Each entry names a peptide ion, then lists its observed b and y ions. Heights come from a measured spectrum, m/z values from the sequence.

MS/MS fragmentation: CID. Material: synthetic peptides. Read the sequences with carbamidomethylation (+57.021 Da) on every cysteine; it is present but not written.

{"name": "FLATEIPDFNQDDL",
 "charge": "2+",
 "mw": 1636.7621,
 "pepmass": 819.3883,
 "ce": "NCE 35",
 "peak_mz": [247.129,261.160,332.197,362.156,433.245,490.214,562.287,604.257,675.371,751.326,772.424,866.353,887.451,963.405,1034.519,1076.490,1148.562,1205.532,1276.621,1306.580,1377.617,1391.648,1490.701,1506.675],
 "I": [2,12,14,9,14,17,71,112,561,32,27,10,21,1000,136,83,25,19,16,21,9,12,1,4],
 "ion": ["y2","b2","b3","y3","b4","y4","b5","y5","b6","y6","b7","y7","b8","y8","b9","y9","b10","y10","b11","y11","y12","b12","y13","b13"]}

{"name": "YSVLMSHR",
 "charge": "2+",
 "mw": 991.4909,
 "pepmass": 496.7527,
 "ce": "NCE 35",
 "peak_mz": [175.119,251.103,265.629,312.178,322.171,350.171,371.705,399.210,409.697,415.221,463.255,530.250,594.296,643.334,681.328,742.403,818.387,829.435],
 "I": [66,137,5,88,76,155,497,502,2,321,142,1000,35,934,8,433,63,104],
 "ion": ["y1","b2","y4++","y2","y5++","b3","y6++","y3","b7++","y7++","b4","y4","b5","y5","b6","y6","b7","y7"]}

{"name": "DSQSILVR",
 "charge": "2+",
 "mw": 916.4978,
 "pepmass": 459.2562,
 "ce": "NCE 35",
 "peak_mz": [175.119,203.066,274.187,294.197,331.125,358.227,387.271,401.743,418.157,500.355,531.241,587.388,644.325,715.446,743.393,802.478],
 "I": [119,33,165,2,34,154,1000,31,64,135,117,389,105,85,103,1],
 "ion": ["y1","b2","y2","y5++","b3","y6++","y3","y7++","b4","y4","b5","y5","b6","y6","b7","y7"]}

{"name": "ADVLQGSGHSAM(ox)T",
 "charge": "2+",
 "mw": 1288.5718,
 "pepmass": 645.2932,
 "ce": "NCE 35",
 "peak_mz": [187.071,267.101,286.140,310.129,338.138,353.645,382.156,399.224,425.170,433.212,446.185,476.728,502.727,512.246,527.282,552.261,562.229,584.304,585.764,609.775,619.250,671.336,706.282,728.357,763.304,865.416,891.362,952.448,1004.447,1023.485,1103.515,1170.521],
 "I": [1,62,105,2,8,12,1,120,15,4,15,13,78,45,192,70,41,48,1000,39,123,48,63,13,409,66,141,37,55,264,3,7],
 "ion": ["b2","y2","b3","y6++","y3","y7++","y8++","b4","y4","b9++","y9++","b10++","y10++","b11++","b5","y11++","y5","b6","b12++","y12++","y6","b7","y7","b8","y8","b9","y9","b10","y10","b11","y11","b12"]}

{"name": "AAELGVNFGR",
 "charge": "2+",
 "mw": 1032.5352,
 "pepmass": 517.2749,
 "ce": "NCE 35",
 "peak_mz": [175.119,232.140,272.124,296.664,325.174,379.209,381.716,385.208,442.230,446.238,493.252,541.298,592.320,649.342,655.341,762.426,802.409,859.431,891.468],
 "I": [66,82,311,19,163,141,99,344,452,262,583,267,339,1000,118,342,97,20,73],
 "ion": ["y1","y2","b3","y5++","y6++","y3","y7++","b4","b5","y8++","y4","b6","y5","y6","b7","y7","b8","b9","y8"]}

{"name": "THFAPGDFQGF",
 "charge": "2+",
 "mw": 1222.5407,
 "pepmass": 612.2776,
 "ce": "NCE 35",
 "peak_mz": [223.108,239.114,306.150,351.166,363.664,386.182,437.198,457.219,498.235,501.227,529.738,554.272,561.754,611.294,613.262,670.283,726.321,767.336,838.373,873.389,985.441,1001.448,1058.469,1122.500],
 "I": [141,65,1,70,7,154,161,909,105,217,775,28,2,1,1,17,258,1000,36,211,17,371,81,1],
 "ion": ["y2","b2","b6++","y3","b7++","b3","b8++","b4","y4","b9++","b10++","b5","y10++","b6","y5","y6","b7","y7","y8","b8","y9","b9","b10","y10"]}

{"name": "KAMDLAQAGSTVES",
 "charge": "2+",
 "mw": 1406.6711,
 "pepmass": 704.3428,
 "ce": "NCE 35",
 "peak_mz": [200.139,235.092,331.180,334.161,415.215,435.209,443.726,446.207,487.242,522.241,537.766,559.291,579.262,587.300,630.328,650.299,651.822,758.387,778.358,829.424,849.395,886.445,962.479,973.477,1074.525,1077.506,1173.593,1208.546,1279.583,1302.636],
 "I": [3,42,14,17,6,56,15,60,2,66,26,204,210,178,325,340,1000,350,190,355,160,96,41,133,164,35,549,9,7,4],
 "ion": ["b2","y2","b3","y3","b8++","y4","b9++","b4","b10++","y5","b11++","b5","y6","b12++","b6","y7","b13++","b7","y8","b8","y9","b9","y10","b10","b11","y11","b12","y12","y13","b13"]}

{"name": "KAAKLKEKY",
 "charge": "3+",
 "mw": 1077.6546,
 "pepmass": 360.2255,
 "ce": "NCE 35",
 "peak_mz": [136.092,182.081,200.139,220.113,256.681,271.176,284.160,310.176,320.729,340.703,385.250,399.271,404.750,439.219,449.298,475.787,512.355,567.314,640.450,680.398,769.493,808.493],
 "I": [188,114,15,4,1,10,8,16,32,82,74,38,23,27,393,1000,7,22,4,14,11,4],
 "ion": ["b3++","y1","b2","y3++","b5++","b3","y4++","y2","b6++","y5++","b7++","b4","y6++","y3","b8++","y8++","b5","y4","b6","y5","b7","y6"]}